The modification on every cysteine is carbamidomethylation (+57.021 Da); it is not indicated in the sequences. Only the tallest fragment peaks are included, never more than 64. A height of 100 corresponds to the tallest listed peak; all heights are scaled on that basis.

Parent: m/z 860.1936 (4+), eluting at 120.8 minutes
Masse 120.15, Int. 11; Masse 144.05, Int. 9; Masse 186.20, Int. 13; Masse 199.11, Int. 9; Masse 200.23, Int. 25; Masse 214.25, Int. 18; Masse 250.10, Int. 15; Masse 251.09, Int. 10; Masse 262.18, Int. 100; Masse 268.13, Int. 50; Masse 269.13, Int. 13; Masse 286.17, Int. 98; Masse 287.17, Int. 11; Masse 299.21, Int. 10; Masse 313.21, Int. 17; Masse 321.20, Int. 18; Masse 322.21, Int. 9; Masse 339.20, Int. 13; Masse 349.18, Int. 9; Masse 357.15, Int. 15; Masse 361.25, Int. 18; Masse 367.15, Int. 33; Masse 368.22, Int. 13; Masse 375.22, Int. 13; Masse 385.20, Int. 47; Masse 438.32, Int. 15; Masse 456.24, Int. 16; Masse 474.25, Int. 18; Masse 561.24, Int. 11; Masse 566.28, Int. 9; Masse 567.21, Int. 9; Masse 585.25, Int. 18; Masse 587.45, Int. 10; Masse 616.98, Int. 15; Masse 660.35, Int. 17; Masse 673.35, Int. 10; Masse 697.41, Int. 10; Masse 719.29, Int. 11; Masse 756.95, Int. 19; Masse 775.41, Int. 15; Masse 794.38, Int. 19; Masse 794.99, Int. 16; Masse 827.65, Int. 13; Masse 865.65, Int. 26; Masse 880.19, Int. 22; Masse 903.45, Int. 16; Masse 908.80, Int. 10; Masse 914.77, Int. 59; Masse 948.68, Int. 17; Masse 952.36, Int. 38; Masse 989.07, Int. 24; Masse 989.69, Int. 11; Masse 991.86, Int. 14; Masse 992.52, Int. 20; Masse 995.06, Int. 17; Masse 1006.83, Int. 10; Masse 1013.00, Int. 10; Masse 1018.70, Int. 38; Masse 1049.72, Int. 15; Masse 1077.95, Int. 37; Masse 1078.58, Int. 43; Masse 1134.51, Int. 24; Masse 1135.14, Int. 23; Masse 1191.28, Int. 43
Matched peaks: 262.18 -> y2, 286.17 -> b2, 914.77 -> y25+++, 268.13 -> b2-H2O, 385.20 -> b3, 1191.28 -> y22++, 952.36 -> y26+++, 1018.70 -> y9, 1077.95 -> y20++, 367.15 -> b3-H2O, 865.65 -> y24+++, 1134.51 -> y21++, 880.19 -> y16++, 756.95 -> y21+++, 948.68 -> y17++, 995.06 -> y27+++, 660.35 -> y6, 456.24 -> b4, 903.45 -> y8, 775.41 -> y7, 1049.72 -> y19++, 357.15 -> a3, 616.98 -> y11++, 438.32 -> b4-H2O, 719.29 -> y20+++, 561.24 -> y5, 120.15 -> imm F, 697.41 -> b6, 566.28 -> b5-H2O or y10++
Top candidate: [Acetyl]-ENVAQLFNVLLGDSHGLNIETLDKDVALDSR 60%
Observed mass: 3436.745 Da

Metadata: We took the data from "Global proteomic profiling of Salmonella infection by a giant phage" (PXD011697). The protease used was trypsin. Spectra were acquired on Orbitrap Fusion Lumos. Fragment m/z values are accurate only to about 0.5.